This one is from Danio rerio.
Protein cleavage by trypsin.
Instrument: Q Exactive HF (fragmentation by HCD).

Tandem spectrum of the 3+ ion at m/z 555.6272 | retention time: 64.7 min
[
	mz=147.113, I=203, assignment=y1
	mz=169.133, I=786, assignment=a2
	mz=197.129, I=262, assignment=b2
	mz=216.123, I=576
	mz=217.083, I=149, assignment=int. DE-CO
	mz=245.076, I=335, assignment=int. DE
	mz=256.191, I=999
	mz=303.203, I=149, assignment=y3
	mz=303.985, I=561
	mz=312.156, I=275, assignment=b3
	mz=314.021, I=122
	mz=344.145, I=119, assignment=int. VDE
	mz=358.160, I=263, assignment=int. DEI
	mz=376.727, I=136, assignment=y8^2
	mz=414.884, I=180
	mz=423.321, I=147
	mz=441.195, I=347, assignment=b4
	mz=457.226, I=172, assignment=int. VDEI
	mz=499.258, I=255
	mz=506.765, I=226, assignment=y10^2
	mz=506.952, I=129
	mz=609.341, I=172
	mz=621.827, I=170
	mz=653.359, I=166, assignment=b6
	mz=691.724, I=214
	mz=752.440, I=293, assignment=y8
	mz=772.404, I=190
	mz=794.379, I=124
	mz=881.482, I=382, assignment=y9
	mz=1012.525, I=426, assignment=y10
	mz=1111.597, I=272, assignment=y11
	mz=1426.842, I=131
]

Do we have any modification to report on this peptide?
No modification to report.

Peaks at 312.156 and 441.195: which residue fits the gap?
The observed gap, 129.039, agrees with the residue mass of glutamate (E), 129.043.

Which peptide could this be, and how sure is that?
PVDEIVMEGGHVVGVK
How sure: 99%